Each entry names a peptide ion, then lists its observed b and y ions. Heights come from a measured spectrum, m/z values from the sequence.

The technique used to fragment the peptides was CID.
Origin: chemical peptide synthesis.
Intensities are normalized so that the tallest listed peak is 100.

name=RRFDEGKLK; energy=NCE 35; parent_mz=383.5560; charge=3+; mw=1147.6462
{288.156, 100.00} (b4++)
{445.236, 67.72} (b7++)
{445.313, 67.72} (y4+)
{501.778, 40.58} (b8++)
{574.356, 14.55} (y5+)
{575.305, 10.72} (b4+)
{352.677, 10.69} (b5++)
{147.113, 9.17} (y1+)
{460.278, 6.16} (b3+)
{260.197, 3.01} (y2+)
{345.195, 2.90} (y6++)
{313.210, 2.48} (b2+)
{418.729, 1.83} (y7++)
{157.108, 1.52} (b2++)
{704.347, 1.13} (b5+)
{496.780, 0.98} (y8++)
{689.383, 0.92} (y6+)
{388.292, 0.87} (y3+)
{223.160, 0.49} (y4++)
{761.369, 0.33} (b6+)
{889.464, 0.25} (b7+)
{836.451, 0.25} (y7+)
$$$$

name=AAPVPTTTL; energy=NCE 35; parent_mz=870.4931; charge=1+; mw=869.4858
{532.298, 100.00} (y5+)
{728.419, 68.36} (y7+)
{739.398, 11.50} (b8+)
{638.351, 8.53} (b7+)
{537.303, 2.09} (b6+)
{339.203, 1.73} (b4+)
{334.197, 1.18} (y3+)
{631.366, 0.57} (y6+)
{799.456, 0.55} (y8+)
{436.255, 0.52} (b5+)
{435.245, 0.37} (y4+)
$$$$

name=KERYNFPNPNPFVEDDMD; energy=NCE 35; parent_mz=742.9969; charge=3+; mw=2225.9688
{981.953, 100.00} (b16++)
{802.404, 69.63} (b13++)
{630.810, 51.56} (b10++)
{1047.473, 28.86} (b17++)
{866.926, 28.52} (b14++)
{525.262, 19.01} (b8++)
{967.371, 17.07} (y8+)
{624.182, 12.81} (y5+)
{924.439, 11.67} (b15++)
{1049.516, 11.64} (b8+)
{1049.944, 11.64} (y17++)
{752.870, 10.78} (b12++)
{679.336, 10.71} (b11++)
{723.250, 7.30} (y6+)
{870.319, 7.07} (y7+)
{935.473, 6.74} (b7+)
{1178.467, 5.35} (y10+)
{495.139, 3.68} (y4+)
{468.240, 3.11} (b7++)
{419.714, 2.92} (b6++)
{691.352, 2.85} (b5+)
{985.423, 2.72} (y16++)
{573.788, 2.53} (b9++)
{577.309, 1.79} (b4+)
{346.180, 1.77} (b5++)
{265.085, 1.66} (y2+)
{414.246, 1.44} (b3+)
{1081.414, 1.39} (y9+)
{838.421, 1.29} (b6+)
{1389.563, 1.18} (y12+)
{380.112, 0.90} (y3+)
{258.145, 0.69} (b2+)
{289.158, 0.64} (b4++)
{1357.665, 0.57} (b11+)
{1260.612, 0.46} (b10+)
{1292.510, 0.38} (y11+)
{1536.631, 0.18} (y13+)
{1146.569, 0.18} (b9+)
{1650.674, 0.06} (y14+)
$$$$

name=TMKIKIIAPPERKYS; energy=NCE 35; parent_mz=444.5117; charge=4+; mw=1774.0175
{514.984, 100.00} (y13+++)
{474.251, 95.21} (y8++)
{474.274, 95.21} (b4+)
{530.793, 52.88} (y9++)
{558.664, 38.21} (y14+++)
{391.892, 29.35} (y10+++)
{438.732, 25.78} (y7++)
{358.230, 17.60} (b6++)
{587.335, 15.31} (y10++)
{602.369, 13.68} (b5+)
{199.108, 9.98} (y3++)
{779.405, 9.23} (y6+)
{414.772, 7.57} (b7++)
{707.924, 6.95} (y12++)
{390.206, 6.87} (y6++)
{277.158, 6.46} (y4++)
{557.332, 5.28} (b14+++)
{651.382, 5.22} (y11++)
{472.285, 4.93} (y12+++)
{876.457, 4.79} (y7+)
{233.095, 4.31} (b2+)
{185.108, 4.09} (y4+++)
{301.688, 3.77} (b5++)
{715.453, 3.62} (b6+)
{502.978, 3.60} (b13+++)
{553.309, 3.53} (y4+)
{354.198, 3.31} (y9+++)
{361.190, 3.07} (b3+)
{269.113, 2.66} (y2+)
{611.865, 2.34} (b11++)
{408.246, 2.11} (b11+++)
{300.530, 1.93} (b8+++)
{228.122, 1.66} (y5+++)
{292.824, 1.55} (y7+++)
{260.473, 1.41} (y6+++)
{397.208, 1.31} (y3+)
{498.817, 1.29} (b9++)
{682.352, 1.23} (y5+)
{547.344, 1.14} (b10++)
{460.279, 1.05} (b12+++)
{947.495, 0.83} (y8+)
{365.232, 0.80} (b10+++)
{899.575, 0.77} (b8+)
{181.099, 0.77} (b3++)
{771.972, 0.75} (y13++)
{316.503, 0.75} (y8+++)
{450.291, 0.69} (b8++)
{239.156, 0.31} (b6+++)
{828.538, 0.20} (b7+)
{1060.579, 0.12} (y9+)
{1173.663, 0.10} (y10+)
$$$$

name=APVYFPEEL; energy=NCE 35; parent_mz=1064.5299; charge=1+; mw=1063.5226
{578.297, 100.00} (b5+)
{487.240, 99.85} (y4+)
{933.435, 66.11} (b8+)
{634.308, 55.03} (y5+)
{797.372, 25.15} (y6+)
{804.393, 15.52} (b7+)
{431.229, 7.73} (b4+)
{675.350, 5.34} (b6+)
{993.493, 4.64} (y8+)
{896.440, 1.57} (y7+)
{390.187, 0.82} (y3+)
$$$$

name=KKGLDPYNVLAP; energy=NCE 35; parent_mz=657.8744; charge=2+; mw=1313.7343
{600.343, 100.00} (b11++)
{542.330, 9.43} (b5+)
{639.382, 8.42} (b6+)
{564.824, 6.65} (b10++)
{1128.641, 4.95} (b10+)
{1199.678, 4.45} (b11+)
{773.419, 3.82} (y7+)
{508.282, 2.38} (b9++)
{1015.557, 1.91} (b9+)
{427.303, 1.89} (b4+)
{802.446, 1.42} (b7+)
{916.489, 0.93} (b8+)
{513.303, 0.88} (y5+)
{399.260, 0.85} (y4+)
{1186.647, 0.78} (y11+)
{888.446, 0.54} (y8+)
{676.366, 0.43} (y6+)
{1001.530, 0.42} (y9+)
{1058.552, 0.39} (y10+)
{300.192, 0.38} (y3+)
{257.197, 0.30} (b2+)
{458.748, 0.29} (b8++)
{187.108, 0.27} (y2+)
{314.219, 0.20} (b3+)
{320.195, 0.14} (b6++)
$$$$

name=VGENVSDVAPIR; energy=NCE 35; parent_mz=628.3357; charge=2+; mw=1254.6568
{757.420, 100.00} (y7+)
{456.293, 49.29} (y4+)
{385.256, 48.34} (y3+)
{499.251, 26.22} (b5+)
{871.416, 21.80} (b9+)
{670.388, 17.31} (y6+)
{800.378, 16.92} (b8+)
{555.361, 15.80} (y5+)
{400.183, 10.47} (b4+)
{856.489, 9.93} (y8+)
{701.310, 9.64} (b7+)
{970.532, 9.06} (y9+)
{586.283, 4.15} (b6+)
{1081.552, 3.02} (b11+)
{550.291, 2.45} (y10++)
{578.801, 2.23} (y11++)
{286.140, 2.03} (b3+)
{1156.596, 1.44} (y11+)
{288.203, 1.25} (y2+)
{379.214, 0.82} (y7++)
{1099.574, 0.57} (y10+)
{968.468, 0.28} (b10+)
{485.769, 0.21} (y9++)
$$$$

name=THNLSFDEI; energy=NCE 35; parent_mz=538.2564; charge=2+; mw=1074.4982
{472.709, 100.00} (b8++)
{944.411, 82.47} (b8+)
{815.368, 31.47} (b7+)
{700.341, 28.12} (b6+)
{466.241, 20.06} (b4+)
{553.273, 19.74} (b5+)
{523.240, 17.77} (y4+)
{610.272, 13.23} (y5+)
{376.171, 12.14} (y3+)
{408.188, 9.01} (b7++)
{261.145, 7.48} (y2+)
{239.114, 3.01} (b2+)
{837.399, 2.41} (y7+)
{353.157, 2.07} (b3+)
{277.140, 0.98} (b5++)
{723.356, 0.92} (y6+)
{974.458, 0.11} (y8+)
$$$$

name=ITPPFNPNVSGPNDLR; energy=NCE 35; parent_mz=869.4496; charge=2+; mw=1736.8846
{1068.543, 100.00} (y10+)
{758.379, 46.09} (y7+)
{812.908, 44.19} (y15++)
{670.356, 29.81} (b6+)
{288.203, 28.49} (y2+)
{671.347, 28.47} (y6+)
{980.520, 24.34} (b9+)
{1426.707, 19.60} (y13+)
{1182.586, 18.97} (y11+)
{1523.760, 16.33} (y14+)
{1067.552, 12.38} (b10+)
{1450.696, 11.71} (b14+)
{762.384, 8.55} (y14++)
{713.857, 6.98} (y13++)
{614.326, 6.38} (y5+)
{857.448, 5.55} (y8+)
{971.490, 4.90} (y9+)
{556.313, 4.52} (b5+)
{1124.573, 3.73} (b11+)
{1329.655, 3.20} (y12+)
{767.409, 3.11} (b7+)
{1563.780, 2.10} (b15+)
{403.230, 1.57} (y3+)
{665.331, 1.29} (y12++)
{1335.669, 1.19} (b13+)
{881.452, 1.00} (b8+)
{591.797, 0.91} (y11++)
{534.775, 0.88} (y10++)
{1221.626, 0.66} (b12+)
{409.245, 0.57} (b4+)
{312.192, 0.47} (b3+)
{517.273, 0.34} (y4+)
{429.227, 0.14} (y8++)
{1624.808, 0.12} (y15+)
$$$$

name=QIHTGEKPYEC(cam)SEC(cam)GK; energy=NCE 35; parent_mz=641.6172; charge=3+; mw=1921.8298
{841.351, 100.00} (y14++)
{629.266, 88.48} (y10++)
{772.821, 73.14} (y13++)
{722.298, 42.53} (y12++)
{565.218, 35.94} (y9++)
{740.270, 14.61} (y6+)
{364.165, 12.79} (y3+)
{580.240, 10.22} (y5+)
{592.291, 9.67} (b10++)
{1129.429, 9.00} (y9+)
{869.313, 7.73} (y7+)
{888.869, 6.21} (b15++)
{897.893, 5.79} (y15++)
{693.787, 5.64} (y11++)
{493.208, 5.23} (y4+)
{537.278, 4.27} (b5+)
{379.209, 4.09} (b3+)
{780.343, 3.50} (b13++)
{666.321, 3.48} (b6+)
{1032.376, 3.31} (y8+)
{370.639, 3.24} (y6++)
{516.692, 2.97} (y8++)
{435.160, 2.93} (y7++)
{794.416, 2.38} (b7+)
{480.257, 2.13} (b4+)
{672.306, 1.89} (b11++)
{446.238, 1.83} (b8++)
{242.150, 1.55} (b2+)
{891.468, 1.52} (b8+)
{333.664, 1.22} (b6++)
{204.134, 1.21} (y2+)
{269.143, 1.12} (b5++)
{1183.574, 0.66} (b10+)
{1443.588, 0.40} (y12+)
{247.107, 0.24} (y4++)
{1544.636, 0.24} (y13+)
{1257.524, 0.21} (y10+)
{1343.605, 0.11} (b11+)
$$$$